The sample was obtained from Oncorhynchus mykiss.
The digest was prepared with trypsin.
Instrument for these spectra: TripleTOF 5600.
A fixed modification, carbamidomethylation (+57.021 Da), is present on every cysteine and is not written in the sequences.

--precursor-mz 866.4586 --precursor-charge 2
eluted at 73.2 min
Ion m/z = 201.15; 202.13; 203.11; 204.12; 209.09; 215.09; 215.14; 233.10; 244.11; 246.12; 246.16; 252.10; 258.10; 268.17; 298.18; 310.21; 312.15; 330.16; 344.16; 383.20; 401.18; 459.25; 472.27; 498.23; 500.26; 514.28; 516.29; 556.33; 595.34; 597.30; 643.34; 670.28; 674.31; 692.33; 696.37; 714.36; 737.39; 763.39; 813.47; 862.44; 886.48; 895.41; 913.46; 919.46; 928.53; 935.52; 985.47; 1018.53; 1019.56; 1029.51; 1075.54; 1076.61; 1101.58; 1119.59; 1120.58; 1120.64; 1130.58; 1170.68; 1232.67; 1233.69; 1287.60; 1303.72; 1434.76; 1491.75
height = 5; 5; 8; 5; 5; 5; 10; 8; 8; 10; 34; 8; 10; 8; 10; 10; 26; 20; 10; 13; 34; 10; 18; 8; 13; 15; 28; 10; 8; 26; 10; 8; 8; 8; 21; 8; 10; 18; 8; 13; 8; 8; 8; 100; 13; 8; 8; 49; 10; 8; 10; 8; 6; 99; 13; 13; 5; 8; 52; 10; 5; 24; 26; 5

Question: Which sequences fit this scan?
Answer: VPTMALTVGVATVMDAR
Conf.: confident, 99%

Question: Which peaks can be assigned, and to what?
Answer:
y9: 919.46
y11: 1119.59
y12: 1232.67
y10: 1018.53
y2: 246.16
y14: 1434.76
y13: 1303.72
b7-H2O: 696.37
y7: 763.39
internal PTMAL: 514.28
b5: 500.26
y8: 862.44
b3: 298.18
y13-H2O^2: 643.34
y3-NH3: 344.16
internal TM: 233.10
b6-H2O: 595.34
b8: 813.47
y11-H2O: 1101.58

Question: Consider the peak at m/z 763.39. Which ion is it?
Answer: Identity of m/z 763.39: y7 - the last 7 residues (ATVMDAR), charge 1+.

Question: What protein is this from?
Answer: Glucosamine-6-phosphate isomerase (gnpi, A0A8C7RCX0), residues 181 to 197 (other genes whose proteins hold it: 2).

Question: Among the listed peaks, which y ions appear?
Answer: y2, y7, y8, y9, y10, y11, y12, y13 and y14.

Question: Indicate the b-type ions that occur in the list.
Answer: b3, b5 and b8.